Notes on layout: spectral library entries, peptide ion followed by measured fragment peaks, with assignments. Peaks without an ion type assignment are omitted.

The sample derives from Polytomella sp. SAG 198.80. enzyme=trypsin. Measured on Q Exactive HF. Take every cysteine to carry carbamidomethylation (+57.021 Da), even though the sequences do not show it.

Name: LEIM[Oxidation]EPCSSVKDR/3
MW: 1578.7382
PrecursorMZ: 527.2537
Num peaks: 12
175.119 6 y1
215.139 6 a2
243.133 6 b2
418.247 5 y3
474.732 28 y8 2+
530.248 17 y9-H2O 2+
604.337 8 y5
691.368 19 y6
851.407 9 y7
930.432 6 y8-H2O
948.453 100 y8
1077.494 23 y9
Reliability: 99%

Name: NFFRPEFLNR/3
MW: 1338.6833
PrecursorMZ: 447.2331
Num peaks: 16
120.081 21 immonium F
175.118 12 y1
234.123 9 a2
272.133 5 y2-NH3
289.160 14 y2
388.206 5 y6 2+
402.244 29 y3
457.745 7 y7-NH3 2+
466.256 30 y7 2+
539.791 100 y8 2+
549.313 36 y4
565.286 13 b4
613.326 34 y9 2+
660.337 15 y5-H2O
678.351 24 y5
775.404 94 y6
Reliability: 99%